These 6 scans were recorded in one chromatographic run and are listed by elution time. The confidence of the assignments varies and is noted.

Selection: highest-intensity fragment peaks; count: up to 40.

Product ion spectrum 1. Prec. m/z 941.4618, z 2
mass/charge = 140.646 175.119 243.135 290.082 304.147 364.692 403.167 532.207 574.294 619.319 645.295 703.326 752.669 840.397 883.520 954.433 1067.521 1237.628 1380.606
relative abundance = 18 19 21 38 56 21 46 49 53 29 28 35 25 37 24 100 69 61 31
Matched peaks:
* 175.119 = y1 +R
* 574.294 = y5
* 840.397 = y7 +HE
* 954.433 = y8 +N
* 1067.521 = y9 +I
* 1237.628 = y10 +K(ac)
* 619.319 = y10^2
* 243.135 = b2 +IE
* 403.167 = b3 +C(cam)
* 532.207 = b4 +E
* 645.295 = b5 +I
* 290.082 = int. EC(cam)
Likeliest peptide: IEC(cam)EIK(ac)INHEGEVNR
How sure: 99%
Also possible: none found
Elemental formula: C78H128N24O28S; Precursor mass error: +2.1 ppm; Matched intensity: 72%

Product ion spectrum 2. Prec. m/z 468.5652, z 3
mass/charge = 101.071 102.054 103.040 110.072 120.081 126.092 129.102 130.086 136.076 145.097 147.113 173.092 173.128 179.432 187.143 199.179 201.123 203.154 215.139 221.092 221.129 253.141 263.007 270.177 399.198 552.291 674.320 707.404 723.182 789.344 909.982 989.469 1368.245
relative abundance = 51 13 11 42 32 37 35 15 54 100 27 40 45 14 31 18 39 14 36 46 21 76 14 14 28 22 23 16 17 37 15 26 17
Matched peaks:
* 147.113 = y1 +K
* 399.198 = y3 +HD
* 674.320 = y5 +QF
* 789.344 = y6 +D
* 989.469 = y8 +SL
* 173.092 = b2 +TA
* 129.102 = y1-H2O
* 130.086 = y1-NH3
* 145.097 = a2
* 101.071 = immonium Q
* 102.054 = immonium E
* 110.072 = immonium H
* 120.081 = immonium F
Likeliest peptide: TAELSLDQFHDK
How sure: 99%
Also possible: none found
Elemental formula: C61H94N16O22; Precursor mass error: +0.6 ppm; Matched intensity: 46%

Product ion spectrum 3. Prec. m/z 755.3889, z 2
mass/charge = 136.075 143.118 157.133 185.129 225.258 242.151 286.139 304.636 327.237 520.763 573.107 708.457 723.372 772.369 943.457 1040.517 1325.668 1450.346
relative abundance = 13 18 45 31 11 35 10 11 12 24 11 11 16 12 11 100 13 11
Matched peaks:
* 723.372 = y6
* 943.457 = y8 +GY
* 1040.517 = y9 +P
* 520.763 = y9^2
* 1325.668 = y12 +GID
* 185.129 = b2 +AI
* 242.151 = b3 +G
* 157.133 = a2
* 286.139 = int. GID
* 136.075 = immonium Y
* 143.118 = immonium K(ac)
Likeliest peptide: AIGIDPGYSK(ac)AYGR
How sure: 90%
Also possible: none found
Elemental formula: C68H104N18O21; Precursor mass error: +0.6 ppm; Matched intensity: 80%

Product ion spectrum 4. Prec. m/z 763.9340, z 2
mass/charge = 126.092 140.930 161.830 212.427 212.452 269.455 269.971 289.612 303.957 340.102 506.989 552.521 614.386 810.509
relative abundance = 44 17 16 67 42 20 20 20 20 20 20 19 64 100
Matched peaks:
* 614.386 = y6
* 810.509 = y8 +PV
* 126.092 = immonium K(ac)-NH3
Likeliest peptide: SVSC(cam)LK(ac)PVPIVGTK
How sure: 50%
Also possible: (ac)-SVSC(cam)LKPVPIVGTK (5%); something else (45%)

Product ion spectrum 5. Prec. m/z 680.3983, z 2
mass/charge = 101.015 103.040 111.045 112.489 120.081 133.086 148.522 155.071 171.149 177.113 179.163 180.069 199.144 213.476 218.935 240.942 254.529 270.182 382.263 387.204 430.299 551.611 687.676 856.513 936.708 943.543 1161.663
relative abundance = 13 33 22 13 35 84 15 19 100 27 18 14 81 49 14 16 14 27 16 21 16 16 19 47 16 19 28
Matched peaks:
* 430.299 = y3 +LK(ac)K
* 856.513 = y7
* 943.543 = y8 +S
* 1161.663 = y10 +AF
* 199.144 = b2 +VV
* 270.182 = b3 +A
* 171.149 = a2
* 120.081 = immonium F
Likeliest peptide: VVAFSPVTELK(ac)K
How sure: 85%
Also possible: VVAFSPVTELKK(ac) (5%)
Elemental formula: C64H106N14O18; Precursor mass error: +0.8 ppm; Matched intensity: 45%

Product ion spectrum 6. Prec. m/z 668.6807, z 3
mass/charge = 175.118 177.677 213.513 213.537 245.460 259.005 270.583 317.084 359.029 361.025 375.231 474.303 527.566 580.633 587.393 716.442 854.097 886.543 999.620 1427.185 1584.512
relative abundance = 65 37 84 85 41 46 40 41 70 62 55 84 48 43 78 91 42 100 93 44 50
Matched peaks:
* 175.118 = y1 +R
* 375.231 = y3 +SL
* 474.303 = y4 +V
* 587.393 = y5 +L
* 716.442 = y6 +E
* 886.543 = y7 +K(ac)
* 999.620 = y8 +L
Likeliest peptide: C(cam)KEENC(cam)AILK(ac)ELVSLR
How sure: 90%
Also possible: none found
Elemental formula: C84H146N24O28S2; Precursor mass error: +1.1 ppm; Matched intensity: 44%

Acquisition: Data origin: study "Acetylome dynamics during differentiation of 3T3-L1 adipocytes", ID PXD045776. The sample was prepared from Mus musculus. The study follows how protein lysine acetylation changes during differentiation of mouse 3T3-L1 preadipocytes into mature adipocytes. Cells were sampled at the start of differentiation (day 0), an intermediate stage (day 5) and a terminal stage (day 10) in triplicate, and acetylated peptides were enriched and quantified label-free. The sample: strain: 3T3-L1; material: differentiating adipocyte cells; extract: acetyl-lysine peptide immunoaffinity enrichment. The sample was digested using trypsin. Analysis was carried out on Q Exactive HF.